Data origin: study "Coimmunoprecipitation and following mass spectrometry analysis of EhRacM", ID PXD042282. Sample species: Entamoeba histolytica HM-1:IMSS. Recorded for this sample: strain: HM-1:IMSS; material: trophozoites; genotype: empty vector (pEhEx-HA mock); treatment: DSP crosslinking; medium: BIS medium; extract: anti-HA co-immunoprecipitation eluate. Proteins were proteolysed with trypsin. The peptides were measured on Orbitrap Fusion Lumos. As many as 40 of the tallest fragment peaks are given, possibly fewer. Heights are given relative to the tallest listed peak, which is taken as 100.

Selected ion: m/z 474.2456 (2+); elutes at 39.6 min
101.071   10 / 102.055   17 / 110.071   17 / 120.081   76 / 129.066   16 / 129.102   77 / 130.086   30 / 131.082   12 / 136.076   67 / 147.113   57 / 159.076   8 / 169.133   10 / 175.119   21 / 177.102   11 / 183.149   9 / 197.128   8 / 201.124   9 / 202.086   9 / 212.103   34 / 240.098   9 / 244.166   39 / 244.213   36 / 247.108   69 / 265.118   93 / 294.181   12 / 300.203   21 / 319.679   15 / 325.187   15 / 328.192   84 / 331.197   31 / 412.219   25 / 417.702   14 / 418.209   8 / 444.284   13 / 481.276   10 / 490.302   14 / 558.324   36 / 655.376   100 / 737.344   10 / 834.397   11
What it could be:
#1 EYPNLSPK - 99%
Modifications: none; Formula: C43H66N10O14; Error: +0.7 ppm; Bond coverage: 6 of 7; Source protein: Aspartate--ammonia ligase, putative (EHI_148470, C4LT17); Position in protein: 186-193; Organism: Entamoeba histolytica; Neutral mass: 946.477 Da
What each peak is:
147.113: y1
244.166: y2
331.197: y3
444.284: y4
558.324: y5
655.376: y6
328.192: y6^2
129.102: y1-H2O
130.086: y1-NH3
319.679: y6-NH3^2
102.055: a1
265.118: a2
201.124: int(LS)
212.103: int(PN)
325.187: int(PNL)
412.219: int(PNLS)
136.076: Imm-Y